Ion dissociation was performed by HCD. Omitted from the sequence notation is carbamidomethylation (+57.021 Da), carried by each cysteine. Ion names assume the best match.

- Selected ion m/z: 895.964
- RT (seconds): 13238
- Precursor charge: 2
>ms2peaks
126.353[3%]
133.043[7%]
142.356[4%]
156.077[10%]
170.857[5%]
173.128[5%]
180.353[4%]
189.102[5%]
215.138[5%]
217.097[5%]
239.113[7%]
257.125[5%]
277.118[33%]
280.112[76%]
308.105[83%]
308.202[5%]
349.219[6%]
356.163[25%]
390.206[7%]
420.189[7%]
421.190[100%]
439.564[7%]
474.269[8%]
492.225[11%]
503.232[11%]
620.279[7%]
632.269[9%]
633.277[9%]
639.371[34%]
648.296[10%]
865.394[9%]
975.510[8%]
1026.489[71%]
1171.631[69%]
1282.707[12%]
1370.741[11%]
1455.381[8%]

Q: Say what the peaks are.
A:
133.04	a1
156.08	y1
215.14	int TL
239.11	y2-H2O
257.13	y2
280.11	a2
308.11	b2
420.19	y3
421.19	b3
492.23	b4
620.28	b5
639.37	int PVTLLD
648.30	y5
975.51	y8
1171.63	y10
1370.74	y12

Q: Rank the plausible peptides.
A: CFLAQPVTLLDIYTH (confidence 99%)

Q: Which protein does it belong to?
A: Treacle protein (TCOF1, Q13428), residues 38 to 52.

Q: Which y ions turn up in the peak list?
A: y1, y2, y3, y5, y8, y10 and y12.

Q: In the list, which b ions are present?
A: b2, b3, b4 and b5.

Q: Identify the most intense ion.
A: m/z 421.190 represents b3, namely the first 3 residues (CFL), charge 1+.